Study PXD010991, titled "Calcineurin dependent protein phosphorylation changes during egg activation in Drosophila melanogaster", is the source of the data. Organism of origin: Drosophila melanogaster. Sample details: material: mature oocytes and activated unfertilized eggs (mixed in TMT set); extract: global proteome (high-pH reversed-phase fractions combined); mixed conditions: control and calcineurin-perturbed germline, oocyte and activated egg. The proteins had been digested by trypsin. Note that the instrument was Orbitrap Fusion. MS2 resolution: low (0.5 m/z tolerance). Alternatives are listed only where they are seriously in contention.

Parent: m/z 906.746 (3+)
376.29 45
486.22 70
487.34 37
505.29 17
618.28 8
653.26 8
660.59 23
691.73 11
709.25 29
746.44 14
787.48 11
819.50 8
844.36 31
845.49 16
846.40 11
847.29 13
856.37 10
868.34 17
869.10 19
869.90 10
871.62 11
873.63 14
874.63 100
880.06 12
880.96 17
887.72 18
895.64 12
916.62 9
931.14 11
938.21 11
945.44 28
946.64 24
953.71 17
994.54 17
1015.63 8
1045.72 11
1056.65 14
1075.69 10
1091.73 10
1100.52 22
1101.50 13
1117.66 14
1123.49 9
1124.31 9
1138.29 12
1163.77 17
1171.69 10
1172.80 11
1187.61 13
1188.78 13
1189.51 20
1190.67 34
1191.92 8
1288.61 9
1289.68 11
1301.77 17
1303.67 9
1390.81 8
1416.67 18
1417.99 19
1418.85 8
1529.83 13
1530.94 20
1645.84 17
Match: [+229.1629]-AGGAPGTETESNDIDETGS[+79.9663]DEK[+229.1629] [near certain, 99%]
PTMs: a TMT 6/10/11-plex tag on the N-terminus, phosphorylation on S19 and a TMT 6/10/11-plex tag on K22
Chemical formula: C101[13C]8H175N26[15N]2O50P
Share of listed intensity explained: 36%
Cleavages seen: 11 of 21
Protein's organism: Drosophila melanogaster
Observed mass: 2717.216 Da
Matched peaks: b4+ at 486.22; y1+ at 376.29; y5+ at 844.36; b13++ or y10++ at 709.25; y6+ at 945.44; b10+ at 1100.52; y8+ at 1189.51; b16++ at 887.72; b13+ at 1416.67; y2+ at 505.29; b12+ at 1301.77; y5+ M+1 at 845.49; y5-H3PO4+ at 746.44; b14+ at 1529.83; b10+ M+1 at 1101.50; b11+ at 1187.61; y4+ at 787.48; b17++ at 938.21